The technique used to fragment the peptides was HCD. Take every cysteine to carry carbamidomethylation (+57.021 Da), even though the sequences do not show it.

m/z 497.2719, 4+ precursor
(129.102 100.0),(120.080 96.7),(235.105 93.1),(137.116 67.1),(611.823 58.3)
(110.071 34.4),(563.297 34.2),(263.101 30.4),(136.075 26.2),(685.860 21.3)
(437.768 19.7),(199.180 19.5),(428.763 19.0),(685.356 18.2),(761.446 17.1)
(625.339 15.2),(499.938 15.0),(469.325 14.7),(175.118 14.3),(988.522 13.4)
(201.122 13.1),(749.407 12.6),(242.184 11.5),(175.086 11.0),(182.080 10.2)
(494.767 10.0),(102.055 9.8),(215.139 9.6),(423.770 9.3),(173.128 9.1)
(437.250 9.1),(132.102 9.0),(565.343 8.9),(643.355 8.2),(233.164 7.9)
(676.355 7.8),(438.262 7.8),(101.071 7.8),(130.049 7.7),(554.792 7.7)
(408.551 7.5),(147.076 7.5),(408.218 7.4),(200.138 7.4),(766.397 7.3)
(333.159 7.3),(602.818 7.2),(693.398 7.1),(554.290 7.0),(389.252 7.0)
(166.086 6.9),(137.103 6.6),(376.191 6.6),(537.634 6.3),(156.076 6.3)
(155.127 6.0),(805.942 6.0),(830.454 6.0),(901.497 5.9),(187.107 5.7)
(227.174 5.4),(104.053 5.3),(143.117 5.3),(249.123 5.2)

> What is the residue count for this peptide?
It contains 16 residues.

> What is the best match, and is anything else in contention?
DFILKFPHSAHQKYVR (very strong)

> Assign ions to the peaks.
imm(Q) 101.07
imm(H) 110.07
imm(F) 120.08
imm(Y) 136.08
y1 175.12
internal IL-CO 199.18
internal IL 227.17
a2 235.11
internal LK 242.18
b2 263.10
internal LKF 389.25
y10+++ 408.22
y10+++ 13C 408.55
y3 437.25
y8++ 494.77
y12+++ 499.94
y13+++ 537.63
y9-H2O++ 554.29
y9-H2O++ 13C 554.79
y9++ 563.30
y4 565.34
y10-H2O++ 602.82
y10++ 611.82
y11-H2O++ 676.36
y11++ 685.36
y11++ 13C 685.86
y5 693.40
y12++ 749.41
y13++ 805.94
y6 830.45
y7 901.50
y8 988.52

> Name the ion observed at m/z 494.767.
m/z 494.767 is y8++: the last 8 residues (SAHQKYVR), charge 2+.